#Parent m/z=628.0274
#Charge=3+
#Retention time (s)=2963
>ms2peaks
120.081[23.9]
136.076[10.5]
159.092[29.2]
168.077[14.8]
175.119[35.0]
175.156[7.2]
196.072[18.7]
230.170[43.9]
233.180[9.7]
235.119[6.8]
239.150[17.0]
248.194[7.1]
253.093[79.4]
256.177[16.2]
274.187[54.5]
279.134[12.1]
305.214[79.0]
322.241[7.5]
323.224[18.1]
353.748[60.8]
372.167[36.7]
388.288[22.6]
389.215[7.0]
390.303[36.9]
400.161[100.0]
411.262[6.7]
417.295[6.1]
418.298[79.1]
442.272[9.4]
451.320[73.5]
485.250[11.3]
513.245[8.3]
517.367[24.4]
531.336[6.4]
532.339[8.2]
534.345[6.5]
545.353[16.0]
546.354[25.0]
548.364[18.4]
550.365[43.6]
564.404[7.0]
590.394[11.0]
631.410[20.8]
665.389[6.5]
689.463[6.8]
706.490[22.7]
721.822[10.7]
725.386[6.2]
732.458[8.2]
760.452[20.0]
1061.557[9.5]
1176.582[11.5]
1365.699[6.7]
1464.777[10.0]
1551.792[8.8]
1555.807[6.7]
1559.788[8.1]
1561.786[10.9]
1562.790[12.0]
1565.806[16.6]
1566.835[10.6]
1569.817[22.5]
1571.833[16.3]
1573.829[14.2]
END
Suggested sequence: (tmtpro)-IVNEWDDVRK(tmtpro) (0.99)
Modified residues: a TMTpro tag on the N-terminus and a TMTpro tag on K10 | Formula: C72[13C]14H138N18[15N]4O24 | Calculated monoisotopic mass: 1881.0605 Da | Share of listed intensity explained: 37% | Bond coverage: 7 of 9 | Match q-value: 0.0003 | Taxon: Rattus norvegicus | Precursor neutral mass: 1881.060 Da | Residues the ladder does not order: W5-D6, V8-R9
Assigned peaks: imm. W at 159.092, whole tag at 305.214, y3 2+ at 353.748, a1 at 390.303, y4 2+ at 411.262, b1 at 418.298, y1 at 451.320, b2 at 517.367, y2-NH3 at 590.394, b3 at 631.410, y3-NH3 at 689.463, y3 at 706.490, a4 at 732.458, b4 at 760.452, b6 at 1061.557, b7 at 1176.582, y8 at 1365.699, y9 at 1464.777

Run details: The sample was taken from Rattus norvegicus. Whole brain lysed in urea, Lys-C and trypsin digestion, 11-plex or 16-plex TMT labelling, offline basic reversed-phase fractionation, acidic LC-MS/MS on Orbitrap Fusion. Sample conditions: material: whole brain. Enzymatic digestion was performed using trypsin. Acquisition: HCD on Orbitrap Fusion.